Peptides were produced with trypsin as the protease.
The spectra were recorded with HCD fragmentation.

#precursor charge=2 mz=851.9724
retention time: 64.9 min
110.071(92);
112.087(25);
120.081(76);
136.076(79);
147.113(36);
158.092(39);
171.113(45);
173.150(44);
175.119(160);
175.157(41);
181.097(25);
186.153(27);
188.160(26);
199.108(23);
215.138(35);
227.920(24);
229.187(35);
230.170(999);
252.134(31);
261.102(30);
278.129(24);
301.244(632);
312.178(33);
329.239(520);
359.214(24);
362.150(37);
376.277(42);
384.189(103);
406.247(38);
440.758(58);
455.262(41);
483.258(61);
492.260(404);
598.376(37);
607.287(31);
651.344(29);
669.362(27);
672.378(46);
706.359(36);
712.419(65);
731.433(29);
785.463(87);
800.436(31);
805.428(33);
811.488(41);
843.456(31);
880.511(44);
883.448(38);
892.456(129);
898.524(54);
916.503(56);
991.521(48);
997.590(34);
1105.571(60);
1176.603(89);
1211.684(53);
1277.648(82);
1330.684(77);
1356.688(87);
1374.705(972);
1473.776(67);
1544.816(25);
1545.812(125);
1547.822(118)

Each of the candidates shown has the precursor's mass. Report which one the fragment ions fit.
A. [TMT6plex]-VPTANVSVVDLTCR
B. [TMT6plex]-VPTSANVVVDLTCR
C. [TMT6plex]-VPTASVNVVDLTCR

Answer: A ([TMT6plex]-VPTANVSVVDLTCR). Per candidate, the matched b and y ions number 19 for A, 13 for B and 15 for C.

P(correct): 99%
Explained peaks: 112.09 imm R-NH3 | 158.09 y1-NH3 | 171.11 int(PT-CO) | 175.12 y1 | 181.10 int(PT-H2O) | 199.11 int(PT) | 215.14 int(LT) | 230.17 intact tag | 261.10 y2-NH3 | 278.13 y2 | 301.24 a1 | 329.24 b1 | 362.15 y3-NH3 | 384.19 int(PTAN) | 483.26 int(PTANV) | 492.26 y4 | 598.38 b4 | 607.29 y5 | 706.36 y6 | 712.42 b5 | 805.43 y7 | 811.49 b6 | 843.46 parent-NH3(2+) | 880.51 b7-H2O | 892.46 y8 | 898.52 b7 | 991.52 y9 | 997.59 b8 | 1105.57 y10 | 1176.60 y11 | 1211.68 b10 | 1277.65 y12 | 1356.69 y13-H2O | 1374.71 y13